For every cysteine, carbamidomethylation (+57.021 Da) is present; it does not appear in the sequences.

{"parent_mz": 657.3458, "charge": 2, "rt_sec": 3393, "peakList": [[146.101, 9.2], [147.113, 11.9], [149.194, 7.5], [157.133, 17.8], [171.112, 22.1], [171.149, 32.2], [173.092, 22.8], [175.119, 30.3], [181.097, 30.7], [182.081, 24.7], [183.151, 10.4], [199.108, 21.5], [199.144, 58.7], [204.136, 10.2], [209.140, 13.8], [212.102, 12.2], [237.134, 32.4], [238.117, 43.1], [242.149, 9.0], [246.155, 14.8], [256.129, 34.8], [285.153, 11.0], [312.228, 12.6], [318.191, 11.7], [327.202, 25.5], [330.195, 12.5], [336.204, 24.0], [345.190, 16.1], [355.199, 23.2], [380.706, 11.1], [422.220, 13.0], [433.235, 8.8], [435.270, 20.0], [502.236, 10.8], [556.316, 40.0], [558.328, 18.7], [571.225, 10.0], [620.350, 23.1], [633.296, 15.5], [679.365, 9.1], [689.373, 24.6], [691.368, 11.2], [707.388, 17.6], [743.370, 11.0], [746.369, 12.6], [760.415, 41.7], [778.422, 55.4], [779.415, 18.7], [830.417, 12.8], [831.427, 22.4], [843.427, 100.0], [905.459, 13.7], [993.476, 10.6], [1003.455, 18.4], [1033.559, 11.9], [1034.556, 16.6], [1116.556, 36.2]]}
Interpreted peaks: {"182.081": "y1", "209.140": "a2", "237.134": "b2", "238.117": "internal SAP-H2O", "256.129": "internal SAP", "318.191": "b3-H2O", "336.204": "b3", "345.190": "b7-H2O++", "355.199": "internal PTGV", "380.706": "b8-H2O++", "435.270": "b4", "620.350": "b6", "689.373": "b7-H2O", "707.388": "b7", "760.415": "b8-H2O", "778.422": "b8", "1033.559": "b11"}
Peptide call: HVVVNASAPTGVY 0.99
PTMs: none
Calculated monoisotopic mass: 1312.6776 Da
Error: -0.4 ppm
Backbone bonds with an ion: 8 of 12
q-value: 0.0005
Species: Cupriavidus metallidurans
Measured neutral mass: 1312.677 Da
Residues whose order the peaks leave open: H1-V2, N5-A6, P9-G11

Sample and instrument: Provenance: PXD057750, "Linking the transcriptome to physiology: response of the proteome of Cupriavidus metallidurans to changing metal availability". The sample was prepared from Cupriavidus metallidurans CH34. Sample details: medium: Tris-buffered mineral salt medium with sodium gluconate. Proteolysis: trypsin. MS2 spectra: HCD, acquired on Orbitrap Exploris 480.